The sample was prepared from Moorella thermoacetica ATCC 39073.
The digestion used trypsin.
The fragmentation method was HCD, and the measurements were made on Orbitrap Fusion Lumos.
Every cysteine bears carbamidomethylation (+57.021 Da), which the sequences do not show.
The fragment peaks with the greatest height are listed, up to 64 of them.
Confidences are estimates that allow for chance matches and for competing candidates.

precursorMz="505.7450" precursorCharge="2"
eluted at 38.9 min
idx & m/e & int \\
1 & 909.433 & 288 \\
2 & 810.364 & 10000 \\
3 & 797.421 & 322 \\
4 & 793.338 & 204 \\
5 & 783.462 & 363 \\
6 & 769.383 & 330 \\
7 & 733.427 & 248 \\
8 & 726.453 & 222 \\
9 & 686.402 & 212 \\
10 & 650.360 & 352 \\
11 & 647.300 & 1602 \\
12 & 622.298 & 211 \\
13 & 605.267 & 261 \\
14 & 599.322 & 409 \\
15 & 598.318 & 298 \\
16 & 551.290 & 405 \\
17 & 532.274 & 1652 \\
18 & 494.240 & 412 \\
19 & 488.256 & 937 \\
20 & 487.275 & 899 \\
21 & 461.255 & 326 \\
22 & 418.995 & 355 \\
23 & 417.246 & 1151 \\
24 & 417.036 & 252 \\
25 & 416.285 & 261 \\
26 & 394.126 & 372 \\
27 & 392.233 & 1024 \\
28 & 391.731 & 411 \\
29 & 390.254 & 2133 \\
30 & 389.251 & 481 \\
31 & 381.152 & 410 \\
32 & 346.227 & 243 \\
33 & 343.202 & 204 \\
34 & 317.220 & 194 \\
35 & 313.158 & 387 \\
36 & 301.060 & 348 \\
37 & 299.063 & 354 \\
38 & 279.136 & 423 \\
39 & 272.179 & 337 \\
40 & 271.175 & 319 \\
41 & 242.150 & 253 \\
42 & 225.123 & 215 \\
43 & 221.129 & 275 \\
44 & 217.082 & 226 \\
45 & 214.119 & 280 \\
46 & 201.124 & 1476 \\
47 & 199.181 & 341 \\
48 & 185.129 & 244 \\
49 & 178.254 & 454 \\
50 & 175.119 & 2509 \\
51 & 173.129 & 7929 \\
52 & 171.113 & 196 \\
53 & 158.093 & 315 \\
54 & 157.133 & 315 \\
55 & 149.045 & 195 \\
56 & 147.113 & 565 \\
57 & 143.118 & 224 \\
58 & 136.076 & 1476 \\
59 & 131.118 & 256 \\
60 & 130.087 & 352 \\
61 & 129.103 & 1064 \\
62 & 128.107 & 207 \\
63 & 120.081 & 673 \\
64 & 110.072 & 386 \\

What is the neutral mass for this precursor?
1009.475 Da. Working: subtract the proton mass 1.00728 from the m/z, then multiply by 2.

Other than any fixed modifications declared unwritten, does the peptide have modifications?
No modifications to list.

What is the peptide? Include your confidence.
TVYDDLER
Assignment confidence: 99%

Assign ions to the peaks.
810.364 is y6 | 173.129 is a2 | 175.119 is y1 | 532.274 is y4 | 647.300 is y5 | 201.124 is b2 | 136.076 is immonium Y | 417.246 is y3 | 394.126 is internal YDD | 158.093 is y1-NH3 | 909.433 is y7 | 793.338 is y6-NH3

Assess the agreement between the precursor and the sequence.
The calculated value is m/z 505.7431, and the resulting error is +3.8 ppm.